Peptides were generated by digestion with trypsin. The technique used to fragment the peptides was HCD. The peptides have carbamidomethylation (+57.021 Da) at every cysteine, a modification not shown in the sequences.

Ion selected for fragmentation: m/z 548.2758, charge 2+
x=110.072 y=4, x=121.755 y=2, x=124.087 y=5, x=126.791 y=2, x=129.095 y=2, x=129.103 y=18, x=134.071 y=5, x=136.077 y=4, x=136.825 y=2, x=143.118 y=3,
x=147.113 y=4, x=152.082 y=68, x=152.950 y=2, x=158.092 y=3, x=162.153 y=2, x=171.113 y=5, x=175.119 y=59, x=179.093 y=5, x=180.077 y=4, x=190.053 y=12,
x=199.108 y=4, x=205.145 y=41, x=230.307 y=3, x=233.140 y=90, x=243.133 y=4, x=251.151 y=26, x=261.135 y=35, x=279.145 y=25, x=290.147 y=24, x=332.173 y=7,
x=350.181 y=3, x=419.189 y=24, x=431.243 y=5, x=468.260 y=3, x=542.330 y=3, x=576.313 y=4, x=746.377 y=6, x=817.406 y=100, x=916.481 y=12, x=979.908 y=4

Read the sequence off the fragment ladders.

Taking the precursor at m/z 548.2758 with its charge of 2+, we get a neutral mass of 1094.537 Da.

y fragments, read from the C-terminus, starting with one water and one proton (19.018):
y1 175.119: +156.101 = R
y2 290.147: +115.028 = D
y3 419.189: +129.042 = E
y? 817.406: +398.217 = a stretch that the mass alone does not identify
y? 916.481: +99.075 = V
From: last y ion; to: whole peptide (MH+); difference: 179.06 = H with the terminal +42.01

b series, read from the N-terminus, starting from a proton (1.007):
b1 180.077: +179.070 = H with the terminal +42.01
b2 279.145: +99.068 = V
b3 350.181: +71.036 = A

Between the cleavages of b 350.181 and y 419.189, by the precursor mass: 327.18 = a stretch that the mass alone does not identify

Combined: [Acetyl]-HVA(327.18 Da)EDR. These steps give only the mass of each gap.

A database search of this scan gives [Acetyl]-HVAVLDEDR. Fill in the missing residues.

327.18: VLD, 327.179 by calculation
The peptide's calculated mass is 1094.536 Da.

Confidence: 99%
Fragment annotation: 175.12 is y1; 290.15 is y2; 419.19 is y3; 817.41 is y7; 916.48 is y8; 180.08 is b1; 279.15 is b2; 350.18 is b3; 158.09 is y1-NH3; 261.14 is b2-H2O; 332.17 is b3-H2O; 431.24 is b4-H2O; 152.08 is a1; 251.15 is a2; 143.12 is int. VA-CO; 171.11 is int. VA; 110.07 is immonium H